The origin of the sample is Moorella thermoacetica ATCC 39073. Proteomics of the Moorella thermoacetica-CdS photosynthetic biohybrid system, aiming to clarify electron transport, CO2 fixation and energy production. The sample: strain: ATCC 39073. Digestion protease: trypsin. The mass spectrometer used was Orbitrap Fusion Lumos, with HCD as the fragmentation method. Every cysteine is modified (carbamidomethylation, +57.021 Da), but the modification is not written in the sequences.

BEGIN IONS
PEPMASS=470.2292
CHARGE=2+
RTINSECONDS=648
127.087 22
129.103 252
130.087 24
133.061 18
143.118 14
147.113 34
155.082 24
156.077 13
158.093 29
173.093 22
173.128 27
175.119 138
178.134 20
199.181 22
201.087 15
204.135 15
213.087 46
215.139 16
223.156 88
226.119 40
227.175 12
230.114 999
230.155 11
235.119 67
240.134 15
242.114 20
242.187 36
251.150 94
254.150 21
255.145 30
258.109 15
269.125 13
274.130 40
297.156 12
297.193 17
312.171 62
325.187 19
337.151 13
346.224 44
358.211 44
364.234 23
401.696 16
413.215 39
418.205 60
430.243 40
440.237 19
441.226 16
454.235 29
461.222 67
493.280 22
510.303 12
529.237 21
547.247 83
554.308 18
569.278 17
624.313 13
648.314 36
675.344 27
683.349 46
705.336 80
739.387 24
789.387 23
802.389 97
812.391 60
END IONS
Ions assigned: 175.119 y1 +R | 430.243 y4 +PGT | 648.314 y6 +SM | 705.336 y7 +G | 802.389 y8 +P | 401.696 y8^2+ | 235.119 b2 +HP | 158.093 y1-NH3 | 413.215 y4-NH3 | 274.130 b3-H2O | 461.222 precursor-H2O^2+
Best match: HPGSMPGTR (confidence 0.99)
Molecular formula: C38H62N14O12S; Theoretical neutral mass: 938.4392 Da; Precursor mass error: +4.9 ppm; Bonds covered: 5 of 8; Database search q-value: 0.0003; Measured neutral mass: 938.444 Da; Order not fixed by the main ion series: S4-M5, P6-T8
Looks chimeric with: HLLEQNKENER, 3+, precursor 470.58. Ions: 251.150 b2 | 364.234 b3 | 418.205 y3 | 493.280 b4 | 547.247 y4 | 675.344 y5 | 789.387 y6